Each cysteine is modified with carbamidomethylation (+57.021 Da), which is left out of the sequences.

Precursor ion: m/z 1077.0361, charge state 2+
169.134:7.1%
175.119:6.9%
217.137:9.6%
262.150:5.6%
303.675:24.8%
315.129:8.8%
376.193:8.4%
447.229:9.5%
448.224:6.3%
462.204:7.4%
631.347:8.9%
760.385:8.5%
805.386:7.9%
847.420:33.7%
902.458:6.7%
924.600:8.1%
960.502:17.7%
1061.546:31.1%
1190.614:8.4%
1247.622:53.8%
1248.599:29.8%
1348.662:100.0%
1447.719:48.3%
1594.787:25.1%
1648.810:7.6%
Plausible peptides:
1) LMGEQFVTGETISEALANSR	99%
Formula: C91H149N25O33S
Calculated monoisotopic mass: 2152.0470 Da
Backbone bonds with an ion: 14 of 19
Order taken from the database: L1-Q5, A15-L16
Assigned peaks: 175.119 -> y_1 | 217.137 -> a_2 | 262.150 -> y_2 | 315.129 -> internal GEQ | 376.193 -> y_3 | 447.229 -> y_4 | 631.347 -> y_6 | 760.385 -> y_7 | 805.386 -> b_7 | 847.420 -> y_8 | 960.502 -> y_9 | 1061.546 -> y_10 | 1190.614 -> y_11 | 1247.622 -> y_12 | 1348.662 -> y_13 | 1447.719 -> y_14 | 1594.787 -> y_15

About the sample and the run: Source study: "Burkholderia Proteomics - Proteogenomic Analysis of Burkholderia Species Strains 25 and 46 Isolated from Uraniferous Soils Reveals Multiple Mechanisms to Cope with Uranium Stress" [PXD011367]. In terms of species, the sample is from Burkholderia sp. H5.7(2011). Sample conditions: strain: SRS-46; genome: SAMN08567954; material: cells; treatment: uranyl nitrate; dose: 1000 µM uranium; time: 1 day; medium: 4 M medium with 0.04% yeast extract. Proteins were digested with trypsin. Instrument = Q Exactive.